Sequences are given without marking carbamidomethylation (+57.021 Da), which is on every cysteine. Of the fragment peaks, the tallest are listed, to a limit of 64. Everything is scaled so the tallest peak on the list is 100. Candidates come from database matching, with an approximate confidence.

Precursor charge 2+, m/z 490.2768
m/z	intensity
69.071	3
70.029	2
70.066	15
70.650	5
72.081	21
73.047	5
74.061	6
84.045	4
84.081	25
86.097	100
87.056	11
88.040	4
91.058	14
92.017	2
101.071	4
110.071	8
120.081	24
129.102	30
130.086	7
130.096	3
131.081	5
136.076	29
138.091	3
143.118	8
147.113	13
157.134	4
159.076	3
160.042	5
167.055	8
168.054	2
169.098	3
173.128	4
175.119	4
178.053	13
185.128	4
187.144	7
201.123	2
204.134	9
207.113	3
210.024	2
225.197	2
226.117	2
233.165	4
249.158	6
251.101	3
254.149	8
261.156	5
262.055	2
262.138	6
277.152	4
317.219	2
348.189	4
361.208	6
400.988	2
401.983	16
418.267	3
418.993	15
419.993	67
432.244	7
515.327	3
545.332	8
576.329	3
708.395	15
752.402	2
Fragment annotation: y_1 +K = 147.113, y_2 +N[Deamidated] = 262.138, y_3 +V = 361.208, y_4 +A = 432.244, y_5 +L = 545.332, y_6 +Y = 708.395, b_2 +GT = 159.076, y_1-H2O = 129.102, y_1-NH3 = 130.086, b_3-H2O = 254.149, a_2 = 131.081, int. YLA = 348.189, immonium V = 72.081, immonium T = 74.061, immonium K-NH3 = 84.081, immonium L/I = 86.097, immonium Y = 136.076
Candidate sequences: {"GTLYLAVN[Deamidated]K": "95%"}
Modified residues: deamidation on N8
Monoisotopic mass: 978.5386 Da
Precursor mass error: +0.5 ppm
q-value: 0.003
Protein match: Tetratricopeptide TPR_2 repeat protein (Fjoh_2585, A5FGQ1)
Position in protein: 187-195
Taxon: Flavobacterium johnsoniae
Order taken from the database: G1-T2

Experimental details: Organism: Flavobacterium johnsoniae. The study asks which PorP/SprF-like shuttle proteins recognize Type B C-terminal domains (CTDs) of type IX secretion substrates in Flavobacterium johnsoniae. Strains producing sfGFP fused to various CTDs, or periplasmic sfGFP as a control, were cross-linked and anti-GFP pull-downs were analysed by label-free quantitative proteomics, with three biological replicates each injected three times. Recorded for this sample: strain: CJ1827 (streptomycin-resistant derivative of ATCC 17061); material: cell lysate; medium: Casitone Yeast Extract (CYE); extract: anti-GFP co-immunoprecipitation after DSSO cross-linking. Digestion enzyme: trypsin. The instrument was Q Exactive Plus. Where isotope peaks gave a fragment's charge, it was converted to its singly charged m/z.